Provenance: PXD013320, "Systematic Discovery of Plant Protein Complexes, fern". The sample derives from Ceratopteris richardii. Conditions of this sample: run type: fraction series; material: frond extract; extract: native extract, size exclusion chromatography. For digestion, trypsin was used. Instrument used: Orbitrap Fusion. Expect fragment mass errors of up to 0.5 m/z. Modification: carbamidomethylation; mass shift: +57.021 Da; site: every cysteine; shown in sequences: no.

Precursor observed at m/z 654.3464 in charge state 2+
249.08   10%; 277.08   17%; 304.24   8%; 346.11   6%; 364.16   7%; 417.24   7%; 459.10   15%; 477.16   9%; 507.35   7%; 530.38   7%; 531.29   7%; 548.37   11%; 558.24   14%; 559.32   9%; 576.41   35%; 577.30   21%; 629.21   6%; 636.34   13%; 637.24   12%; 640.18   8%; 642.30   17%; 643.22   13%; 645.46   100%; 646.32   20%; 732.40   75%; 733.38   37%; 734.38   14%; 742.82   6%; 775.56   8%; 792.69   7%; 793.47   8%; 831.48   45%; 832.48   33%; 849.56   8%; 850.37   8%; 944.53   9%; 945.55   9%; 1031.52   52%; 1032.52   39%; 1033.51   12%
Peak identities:
a2 249.08
b2 277.08
y2 304.24
b3-H2O 346.11
b3 364.16
y3 417.24
b4-H2O 459.10
b4 477.16
y9-H2O^2+ 507.35
y4 530.38
b5-H2O 558.24
b5 576.41
y6 732.40
y6 iso1 733.38
y7 831.48
y8 944.53
y9 1031.52
y9 iso1 1032.52
Peptide call: FESLVSDLIER [confident]
Explained intensity: 53%
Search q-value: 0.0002
Observed mass: 1306.678 Da
Stretches of unproven order: F1-E2, S6-D7, E10-R11